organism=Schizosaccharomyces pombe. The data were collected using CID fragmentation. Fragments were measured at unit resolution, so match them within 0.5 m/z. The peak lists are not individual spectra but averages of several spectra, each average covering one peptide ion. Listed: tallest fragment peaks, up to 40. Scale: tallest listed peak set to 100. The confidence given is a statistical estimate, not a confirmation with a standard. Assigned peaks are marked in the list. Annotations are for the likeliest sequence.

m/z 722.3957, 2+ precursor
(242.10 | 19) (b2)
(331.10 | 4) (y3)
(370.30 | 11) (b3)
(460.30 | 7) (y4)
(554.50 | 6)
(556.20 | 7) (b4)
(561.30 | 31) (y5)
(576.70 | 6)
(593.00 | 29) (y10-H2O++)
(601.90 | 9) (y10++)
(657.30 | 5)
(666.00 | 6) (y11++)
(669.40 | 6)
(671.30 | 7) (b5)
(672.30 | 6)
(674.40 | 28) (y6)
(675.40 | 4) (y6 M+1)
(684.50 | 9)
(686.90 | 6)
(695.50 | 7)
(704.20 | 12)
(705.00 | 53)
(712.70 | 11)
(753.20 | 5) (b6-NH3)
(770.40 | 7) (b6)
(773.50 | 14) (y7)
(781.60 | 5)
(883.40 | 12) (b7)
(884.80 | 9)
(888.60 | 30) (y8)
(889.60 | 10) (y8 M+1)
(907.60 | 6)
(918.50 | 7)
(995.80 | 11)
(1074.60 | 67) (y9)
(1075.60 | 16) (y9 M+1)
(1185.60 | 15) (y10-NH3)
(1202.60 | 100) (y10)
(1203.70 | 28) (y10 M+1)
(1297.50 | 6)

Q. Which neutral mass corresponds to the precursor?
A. The expression (m/z − 1.00728) × 2 evaluates to 1442.777 Da.

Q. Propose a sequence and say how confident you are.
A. LQQWDVLTELAK (0.99)